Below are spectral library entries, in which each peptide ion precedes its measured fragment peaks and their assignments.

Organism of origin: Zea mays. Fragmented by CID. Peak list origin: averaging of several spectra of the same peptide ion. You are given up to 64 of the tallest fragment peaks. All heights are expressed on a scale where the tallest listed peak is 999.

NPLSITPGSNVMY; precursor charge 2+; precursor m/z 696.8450
313.117 242 y2
325.181 110 b3
338.140 92
356.150 162 int. PGSN
394.201 146 b4-H2O
412.212 142 b4
427.223 80
455.217 196 int. PGSNV
457.199 94
482.241 138
490.257 54
491.245 93
507.284 361 b5-H2O
518.268 69
525.295 137 b5
532.271 73
538.255 57
540.778 235
556.266 215
586.256 107 int. PGSNVM
598.347 74 a6
608.330 249 b6-H2O
609.322 152 b6-NH3
626.341 999 b6
669.346 74
750.303 61 y7-NH3
756.375 82
767.330 280 y7
780.416 132 b8
849.433 229 b9-H2O
867.445 249 b9
868.378 128 y8
933.438 258
953.494 132 a10
963.476 253 b10-H2O
966.511 62
981.487 788 b10
1062.546 71 b11-H2O
1063.536 102 b11-NH3
1080.556 483 b11
Conf.: high